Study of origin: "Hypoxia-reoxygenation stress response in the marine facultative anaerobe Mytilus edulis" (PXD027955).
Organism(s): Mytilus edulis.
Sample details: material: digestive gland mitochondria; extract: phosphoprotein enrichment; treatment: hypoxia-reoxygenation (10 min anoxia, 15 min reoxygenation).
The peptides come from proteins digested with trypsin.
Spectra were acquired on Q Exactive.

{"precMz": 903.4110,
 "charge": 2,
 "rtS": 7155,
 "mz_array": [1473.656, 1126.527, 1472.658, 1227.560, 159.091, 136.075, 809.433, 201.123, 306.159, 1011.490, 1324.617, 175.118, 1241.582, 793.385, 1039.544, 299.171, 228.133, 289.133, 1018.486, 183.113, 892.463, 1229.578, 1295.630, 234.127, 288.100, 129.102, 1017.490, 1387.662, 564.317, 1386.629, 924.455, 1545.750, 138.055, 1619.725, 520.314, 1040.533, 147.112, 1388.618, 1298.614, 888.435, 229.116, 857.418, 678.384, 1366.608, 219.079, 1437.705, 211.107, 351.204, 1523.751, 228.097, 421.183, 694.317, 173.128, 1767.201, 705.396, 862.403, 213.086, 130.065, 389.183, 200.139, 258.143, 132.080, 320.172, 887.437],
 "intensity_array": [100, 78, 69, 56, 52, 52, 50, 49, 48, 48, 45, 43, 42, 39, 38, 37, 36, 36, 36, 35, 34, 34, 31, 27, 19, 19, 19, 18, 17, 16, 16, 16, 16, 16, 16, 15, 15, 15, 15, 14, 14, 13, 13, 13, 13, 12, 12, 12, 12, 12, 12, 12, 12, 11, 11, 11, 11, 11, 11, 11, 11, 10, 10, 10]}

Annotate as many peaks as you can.
175.118: y1
678.384: y6
809.433: y7
924.455: y8
1011.490: y9
1126.527: y10
1227.560: y11
1298.614: y12
1472.658: y14
1619.725: y15
421.183: b3
306.159: a2
159.091: W immonium
1473.656: y14 M+1

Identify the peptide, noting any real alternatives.
WFSSATDSDMAFTLAR, very strong

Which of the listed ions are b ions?
b3.